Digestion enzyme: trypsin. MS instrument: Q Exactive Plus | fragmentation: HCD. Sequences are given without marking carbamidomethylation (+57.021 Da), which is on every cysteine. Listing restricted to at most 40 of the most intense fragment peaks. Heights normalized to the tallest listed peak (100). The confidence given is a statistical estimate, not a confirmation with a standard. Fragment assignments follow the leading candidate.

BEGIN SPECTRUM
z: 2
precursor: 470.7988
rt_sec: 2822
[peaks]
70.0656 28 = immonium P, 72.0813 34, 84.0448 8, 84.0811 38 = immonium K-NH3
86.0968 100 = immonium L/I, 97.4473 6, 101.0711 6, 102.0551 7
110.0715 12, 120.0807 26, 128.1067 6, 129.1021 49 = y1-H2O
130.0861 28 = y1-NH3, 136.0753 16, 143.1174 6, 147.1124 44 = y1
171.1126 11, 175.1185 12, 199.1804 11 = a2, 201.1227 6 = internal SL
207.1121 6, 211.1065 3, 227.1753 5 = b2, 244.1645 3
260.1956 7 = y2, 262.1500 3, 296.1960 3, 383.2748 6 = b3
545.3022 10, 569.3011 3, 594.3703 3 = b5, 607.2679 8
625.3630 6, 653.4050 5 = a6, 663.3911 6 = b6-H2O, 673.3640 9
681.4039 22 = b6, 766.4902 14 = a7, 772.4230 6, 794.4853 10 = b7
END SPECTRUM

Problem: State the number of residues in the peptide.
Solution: It has 8 residues.

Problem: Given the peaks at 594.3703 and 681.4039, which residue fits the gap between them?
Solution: They sit 87.0336 apart, and that matches serine (S) (residue mass 87.0320).

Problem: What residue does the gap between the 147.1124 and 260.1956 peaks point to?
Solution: That is a gap of 113.0832, so it matches leucine or isoleucine (L/I) (residue mass 113.0841).

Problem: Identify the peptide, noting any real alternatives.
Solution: LLRPNSLK
Match confidence: firm

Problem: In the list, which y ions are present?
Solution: y1 and y2.

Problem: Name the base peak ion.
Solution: It is immonium L/I at m/z 86.0968: the immonium ion of leucine or isoleucine.

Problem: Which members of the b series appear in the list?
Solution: b2, b3, b5, b6 and b7.

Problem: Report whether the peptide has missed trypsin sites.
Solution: None present.